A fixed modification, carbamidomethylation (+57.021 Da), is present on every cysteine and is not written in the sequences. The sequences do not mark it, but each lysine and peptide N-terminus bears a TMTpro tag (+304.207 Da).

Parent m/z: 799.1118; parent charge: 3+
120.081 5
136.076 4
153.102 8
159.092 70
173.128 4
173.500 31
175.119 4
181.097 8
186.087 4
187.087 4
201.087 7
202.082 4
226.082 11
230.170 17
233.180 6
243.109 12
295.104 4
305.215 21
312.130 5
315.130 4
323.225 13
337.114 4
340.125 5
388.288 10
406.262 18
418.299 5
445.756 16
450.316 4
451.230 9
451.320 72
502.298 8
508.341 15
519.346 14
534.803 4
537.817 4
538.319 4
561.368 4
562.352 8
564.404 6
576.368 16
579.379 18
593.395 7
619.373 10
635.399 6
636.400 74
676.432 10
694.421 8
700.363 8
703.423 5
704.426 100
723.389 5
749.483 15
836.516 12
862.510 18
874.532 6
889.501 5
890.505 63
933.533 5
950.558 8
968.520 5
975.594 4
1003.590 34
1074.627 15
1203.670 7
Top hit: TLGQWIAENQNSLGQK - very high
Mods: only the fixed ones | Chemical formula: C93[13C]14H173N25[15N]4O32 | Monoisotopic mass: 2394.3153 Da | Mass error: -0.7 ppm | Share of listed intensity explained: 70% | Bond coverage: 14 of 15 | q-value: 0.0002 | Source protein: Mannose-6-phosphate isomerase (Mpi, Q68FX1) | Species: Rattus norvegicus | Observed mass: 2394.314 Da
Interpreted peaks:
y1+: 451.320
y2+: 579.379
y3+: 636.400
y4+: 749.483
y5+: 836.516
y6+: 950.558
b1+: 406.262
b2+: 519.346
b3+: 576.368
b4+: 704.426
b5+: 890.505
b6+: 1003.590
b7+: 1074.627
b8+: 1203.670
y2-H2O+: 561.368
y2-NH3+: 562.352
y3-NH3+: 619.373
y6-NH3+: 933.533
a4+: 676.432
a5+: 862.510
a6+: 975.594
internal GQ: 186.087
internal AE: 201.087
internal NS: 202.082
internal NQ: 243.109
internal AEN: 315.130
imm W: 159.092
intact tag: 305.215

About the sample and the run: The sample is from Rattus norvegicus. Sample conditions: material: whole brain. The digest was prepared with trypsin. Mass spectrometer: Orbitrap Fusion. Fragmentation method: HCD.